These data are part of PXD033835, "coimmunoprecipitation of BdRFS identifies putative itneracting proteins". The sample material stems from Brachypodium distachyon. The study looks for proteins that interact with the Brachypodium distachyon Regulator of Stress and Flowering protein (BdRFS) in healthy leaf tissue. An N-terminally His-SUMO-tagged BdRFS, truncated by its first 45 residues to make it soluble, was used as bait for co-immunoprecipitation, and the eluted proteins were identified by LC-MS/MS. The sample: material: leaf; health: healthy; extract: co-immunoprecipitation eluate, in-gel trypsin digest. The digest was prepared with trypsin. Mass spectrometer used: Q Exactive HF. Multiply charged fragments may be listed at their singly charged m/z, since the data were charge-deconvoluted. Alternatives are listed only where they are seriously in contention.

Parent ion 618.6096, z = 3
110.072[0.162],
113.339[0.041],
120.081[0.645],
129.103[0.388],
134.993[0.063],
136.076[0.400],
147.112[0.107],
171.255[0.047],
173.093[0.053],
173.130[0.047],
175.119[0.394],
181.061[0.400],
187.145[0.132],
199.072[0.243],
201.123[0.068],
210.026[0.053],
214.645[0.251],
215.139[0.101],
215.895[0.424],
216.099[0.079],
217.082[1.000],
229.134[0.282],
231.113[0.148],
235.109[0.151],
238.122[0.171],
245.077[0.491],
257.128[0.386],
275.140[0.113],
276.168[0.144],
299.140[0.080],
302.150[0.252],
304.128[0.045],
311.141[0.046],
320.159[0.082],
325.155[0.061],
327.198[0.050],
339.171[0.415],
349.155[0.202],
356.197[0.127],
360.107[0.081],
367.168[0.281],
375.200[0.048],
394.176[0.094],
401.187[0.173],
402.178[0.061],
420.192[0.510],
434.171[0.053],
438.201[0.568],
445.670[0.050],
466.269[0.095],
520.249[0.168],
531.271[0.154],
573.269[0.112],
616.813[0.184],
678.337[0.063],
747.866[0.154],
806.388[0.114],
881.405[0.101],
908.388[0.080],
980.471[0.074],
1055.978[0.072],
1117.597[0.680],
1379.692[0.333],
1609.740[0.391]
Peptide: DEDDFN(deam)GESETAVLRR
Certainty: strong, 90%
Modified residues: deamidation on N6
Chemical formula: C75H116N22O33
Monoisotopic mass: 1852.8075 Da
Precursor mass error: -0.3 ppm
Intensity explained: 34%
Backbone bonds with an ion: 7 of 15
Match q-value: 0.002
Protein match: Uncharacterized protein (LOC100827723, I1IQE0)
Location: 128-143
Measured neutral mass: 1852.807 Da
Explained peaks:
120.081	imm. F
175.119	y1
217.082	a2
245.077	b2
360.107	b3
466.269	y8++
616.813	y11++
747.866	y13++
1117.597	y10
1379.692	y12
1609.740	y14